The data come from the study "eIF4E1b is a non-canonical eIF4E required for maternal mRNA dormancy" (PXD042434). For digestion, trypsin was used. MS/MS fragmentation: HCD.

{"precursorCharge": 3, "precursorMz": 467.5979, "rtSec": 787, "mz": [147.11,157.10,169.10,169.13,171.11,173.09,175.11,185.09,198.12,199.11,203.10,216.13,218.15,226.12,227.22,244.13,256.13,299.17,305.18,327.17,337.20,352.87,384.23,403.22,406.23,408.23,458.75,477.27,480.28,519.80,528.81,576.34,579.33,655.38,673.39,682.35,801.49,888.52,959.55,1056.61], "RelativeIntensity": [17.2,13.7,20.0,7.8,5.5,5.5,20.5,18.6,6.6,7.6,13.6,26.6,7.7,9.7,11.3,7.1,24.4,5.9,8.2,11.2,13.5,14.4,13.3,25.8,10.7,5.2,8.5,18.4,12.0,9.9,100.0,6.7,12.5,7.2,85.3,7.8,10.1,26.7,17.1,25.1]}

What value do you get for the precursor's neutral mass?
Neutral mass = 3 × (m/z − 1.00728) = 1399.772 Da.

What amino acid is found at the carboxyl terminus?
Lysine, symbol K.

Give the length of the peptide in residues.
Residue count: 15.

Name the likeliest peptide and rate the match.
- AATTPASKPVATSAK: very high, 99%

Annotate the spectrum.
528.81: y11^2; 673.39: y7; 888.52: y9; 216.13: a3; 1056.61: y11; 256.13: internal PAS; 175.11: internal TT-CO; 169.10: internal PA; 185.09: internal TT-H2O; 477.27: y5; 147.11: y1; 959.55: y10; 203.10: internal TT; 337.20: y7^2; 384.23: internal PASK; 579.33: y12^2; 480.28: y10^2; 327.17: b4-H2O; 406.23: y4; 801.49: y8; 519.80: y11-H2O^2; 226.12: b3-H2O; 305.18: y3; 218.15: y2; 199.11: internal TP; 655.38: y7-H2O; 244.13: b3; 576.34: y6; 171.11: internal VA; 173.09: internal AT

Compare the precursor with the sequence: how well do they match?
The error is +3.4 ppm relative to the theoretical m/z of 467.5963.

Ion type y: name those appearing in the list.
y1, y2, y3, y4, y5, y6, y7, y8, y9, y10, y11 and y12.